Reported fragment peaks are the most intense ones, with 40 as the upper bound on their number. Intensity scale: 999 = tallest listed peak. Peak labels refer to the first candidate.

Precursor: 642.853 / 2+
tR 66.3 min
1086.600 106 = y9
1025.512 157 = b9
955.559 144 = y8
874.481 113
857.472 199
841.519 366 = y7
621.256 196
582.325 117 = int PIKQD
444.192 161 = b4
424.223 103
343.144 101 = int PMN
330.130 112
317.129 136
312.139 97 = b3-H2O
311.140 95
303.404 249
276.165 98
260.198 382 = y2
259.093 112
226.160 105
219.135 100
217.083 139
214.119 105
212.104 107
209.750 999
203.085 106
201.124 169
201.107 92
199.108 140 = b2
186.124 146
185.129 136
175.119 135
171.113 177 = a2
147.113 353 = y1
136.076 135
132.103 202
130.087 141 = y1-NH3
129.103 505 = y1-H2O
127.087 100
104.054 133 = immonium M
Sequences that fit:
  TPMNPIKQDIK (very high)
PTMs: none
Chemical formula: C56H97N15O17S
Monoisotopic mass: 1283.6908 Da
Matched intensity: 42%
Bond coverage: 5 of 10
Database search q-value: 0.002
Order not fixed by the main ion series: T1-P2, P5-D9

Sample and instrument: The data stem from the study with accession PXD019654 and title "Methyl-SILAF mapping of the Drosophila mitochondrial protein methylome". organism=Drosophila melanogaster. Proteins were cut into peptides with trypsin. Fragmentation was carried out by HCD.